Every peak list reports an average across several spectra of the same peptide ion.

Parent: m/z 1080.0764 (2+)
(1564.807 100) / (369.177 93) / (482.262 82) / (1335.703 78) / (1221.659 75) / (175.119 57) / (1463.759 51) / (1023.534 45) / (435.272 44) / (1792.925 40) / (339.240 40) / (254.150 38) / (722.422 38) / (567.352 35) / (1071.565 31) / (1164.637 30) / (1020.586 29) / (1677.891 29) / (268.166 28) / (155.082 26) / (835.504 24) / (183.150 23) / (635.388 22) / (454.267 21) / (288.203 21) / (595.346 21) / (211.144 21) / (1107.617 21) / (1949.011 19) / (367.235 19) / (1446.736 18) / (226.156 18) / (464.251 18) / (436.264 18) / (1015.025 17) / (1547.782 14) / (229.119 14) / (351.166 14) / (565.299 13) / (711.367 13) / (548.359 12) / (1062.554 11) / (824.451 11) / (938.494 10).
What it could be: {"LPGVDITQNGGSGQLSSIFIR": 0.99}
Modifications: none; Backbone bonds with an ion: 19 of 20; From protein: Vitamin B12 transporter BtuB (btuB, P06129); Residues the ladder does not order: G13-Q14
Peak annotations:
(1564.807 100) <y15> / (369.177 93) <int. PGVD> / (482.262 82) <b5> / (1335.703 78) <y13> / (1221.659 75) <y12> / (175.119 57) <y1> / (1463.759 51) <y14> / (1023.534 45) <y20^2> / (435.272 44) <y3> / (1792.925 40) <y17> / (339.240 40) <a4> / (254.150 38) <int. PGV> / (722.422 38) <y6> / (567.352 35) <a6> / (1071.565 31) <parent-NH3^2> / (1164.637 30) <y11> / (1020.586 29) <y9> / (1677.891 29) <y16> / (268.166 28) <b3> / (155.082 26) <int. PG> / (835.504 24) <y7> / (183.150 23) <a2> / (635.388 22) <y5> / (454.267 21) <a5> / (288.203 21) <y2> / (595.346 21) <b6> / (211.144 21) <b2> / (1107.617 21) <y10> / (1949.011 19) <y19> / (367.235 19) <b4> / (1446.736 18) <y14-NH3> / (226.156 18) <unknown> / (464.251 18) <b5-H2O> / (436.264 18) <unknown> / (1015.025 17) <y20-NH3^2> / (1547.782 14) <y15-NH3> / (229.119 14) <int. DI> / (351.166 14) <unknown> / (565.299 13) <unknown> / (711.367 13) <unknown> / (548.359 12) <y4> / (1062.554 11) <unknown> / (824.451 11) <b8> / (938.494 10) <b9>.

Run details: The biological material was derived from Escherichia coli. The experiment used HCD for fragmentation.